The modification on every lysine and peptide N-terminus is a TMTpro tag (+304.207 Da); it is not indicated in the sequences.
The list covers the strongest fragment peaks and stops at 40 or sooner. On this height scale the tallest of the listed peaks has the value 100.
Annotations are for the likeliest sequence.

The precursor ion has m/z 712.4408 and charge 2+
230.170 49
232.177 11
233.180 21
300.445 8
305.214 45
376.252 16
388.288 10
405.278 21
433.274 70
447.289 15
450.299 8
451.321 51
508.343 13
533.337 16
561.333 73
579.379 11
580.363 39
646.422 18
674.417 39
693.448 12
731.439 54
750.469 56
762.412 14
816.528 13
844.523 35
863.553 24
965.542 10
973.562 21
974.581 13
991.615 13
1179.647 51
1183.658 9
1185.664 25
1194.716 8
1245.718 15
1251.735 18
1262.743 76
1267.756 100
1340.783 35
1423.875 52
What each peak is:
y1: 451.321
y2: 580.363
y3: 693.448
y4: 750.469
y5: 863.553
y6: 991.615
b1: 433.274
b2: 561.333
b3: 674.417
b4: 731.439
b5: 844.523
b6: 973.562
y6-NH3: 974.581
a1: 405.278
a2: 533.337
a3: 646.422
a5: 816.528
p: 1423.875
tag ion: 305.214
Putative IDs:
* QQLGIEK | 0.50
* QQLGLEK | 0.50
Neutral mass: 1422.867 Da

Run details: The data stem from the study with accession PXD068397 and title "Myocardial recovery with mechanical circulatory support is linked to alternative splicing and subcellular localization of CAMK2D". Material from Homo sapiens was analysed. The protease here was trypsin. Instrument for these spectra: Q Exactive HF-X. Note that fragments of known charge are reported as if singly charged.